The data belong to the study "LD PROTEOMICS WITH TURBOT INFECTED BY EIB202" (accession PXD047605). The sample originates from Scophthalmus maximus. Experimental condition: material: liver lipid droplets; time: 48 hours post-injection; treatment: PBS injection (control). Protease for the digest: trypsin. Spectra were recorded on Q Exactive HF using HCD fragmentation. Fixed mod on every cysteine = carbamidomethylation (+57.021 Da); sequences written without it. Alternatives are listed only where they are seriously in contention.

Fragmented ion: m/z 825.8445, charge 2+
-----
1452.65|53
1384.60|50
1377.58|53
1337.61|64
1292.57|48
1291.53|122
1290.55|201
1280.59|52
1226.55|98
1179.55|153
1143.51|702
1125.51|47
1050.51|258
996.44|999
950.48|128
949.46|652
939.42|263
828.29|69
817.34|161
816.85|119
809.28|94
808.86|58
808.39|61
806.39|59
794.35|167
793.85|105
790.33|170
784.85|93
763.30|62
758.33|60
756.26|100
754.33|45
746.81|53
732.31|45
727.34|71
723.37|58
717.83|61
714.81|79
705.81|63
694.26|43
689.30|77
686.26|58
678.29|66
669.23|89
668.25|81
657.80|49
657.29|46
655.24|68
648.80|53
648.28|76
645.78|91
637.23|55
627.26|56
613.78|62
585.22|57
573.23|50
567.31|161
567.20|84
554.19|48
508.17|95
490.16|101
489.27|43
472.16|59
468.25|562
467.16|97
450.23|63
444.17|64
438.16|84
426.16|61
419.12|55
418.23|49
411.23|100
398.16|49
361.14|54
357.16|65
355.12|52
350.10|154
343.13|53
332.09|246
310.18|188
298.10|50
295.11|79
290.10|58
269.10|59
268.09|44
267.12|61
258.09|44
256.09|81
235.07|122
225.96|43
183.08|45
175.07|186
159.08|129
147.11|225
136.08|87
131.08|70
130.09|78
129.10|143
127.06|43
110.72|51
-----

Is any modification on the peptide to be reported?
Yes, it bears deamidation on N3 and oxidation on M5.

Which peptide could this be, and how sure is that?
ASN(+0.98)SM(+15.99)FGDPCVGTYK
Match probability: 0.99
Runners-up: none found

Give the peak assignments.
129.10,y1-H2O
130.09,y1-NH3
131.08,a2
136.08,imm. Y
147.11,y1
159.08,b2
235.07,internal SM(+15.99)
256.09,b3-H2O
258.09,internal PC
267.12,internal M(+15.99)F-CO
290.10,internal SN(+0.98)S
295.11,internal M(+15.99)F
310.18,y2
332.09,internal N(+0.98)SM(+15.99)-H2O
343.13,b4-H2O
350.10,internal N(+0.98)SM(+15.99)
357.16,internal PCV
361.14,b4
411.23,y3
450.23,y4-H2O
467.16,internal M(+15.99)FGD
468.25,y4
490.16,b5-H2O
508.17,b5
567.31,y5
613.78,y11-CH4SO++
637.23,b6-H2O
645.78,y11++
655.24,b6
678.29,internal PCVGTY
689.30,y12++
714.81,y13-CH4SO++
727.34,y6
746.81,y13++
758.33,y14-CH4SO++
790.33,y14++
793.85,parent-CH4SO++
794.35,parent-CH4SO++ M+1
806.39,y7-H2O
809.28,b8-H2O
816.85,parent-H2O++
817.34,parent-NH3++
939.42,y8
996.44,y9
1125.51,y10-H2O
1143.51,y10
1226.55,y11-CH4SO
1290.55,y11
1377.58,y12

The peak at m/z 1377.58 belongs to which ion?
The ion at m/z 1377.58 is y12, corresponding to the last 12 residues (SMFGDPCVGTYK), charge 1+.